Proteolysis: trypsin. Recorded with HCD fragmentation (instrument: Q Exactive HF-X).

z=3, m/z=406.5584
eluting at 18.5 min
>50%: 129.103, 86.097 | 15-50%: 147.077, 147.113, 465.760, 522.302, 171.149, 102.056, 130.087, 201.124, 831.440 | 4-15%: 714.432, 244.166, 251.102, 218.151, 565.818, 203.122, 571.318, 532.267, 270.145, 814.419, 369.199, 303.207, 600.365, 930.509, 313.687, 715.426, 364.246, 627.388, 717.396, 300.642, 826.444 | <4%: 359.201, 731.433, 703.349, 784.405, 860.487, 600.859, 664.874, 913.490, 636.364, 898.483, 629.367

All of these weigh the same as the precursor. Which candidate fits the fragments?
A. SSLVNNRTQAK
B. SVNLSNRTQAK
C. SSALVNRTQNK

SSLVNNRTQAK, choice A. Count the b and y ions that match: 9 for A, 5 for B and 3 for C.

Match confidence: confident
Peak annotations:
86.10	Imm-L/I
129.10	y1-H2O
130.09	y1-NH3
147.08	a2
147.11	y1
201.12	y2-NH3
218.15	y2
270.15	b3-H2O
359.20	y6^2
465.76	y8^2
522.30	y9^2
565.82	y10^2
717.40	y6
814.42	y7-NH3
831.44	y7
913.49	y8-NH3
930.51	y8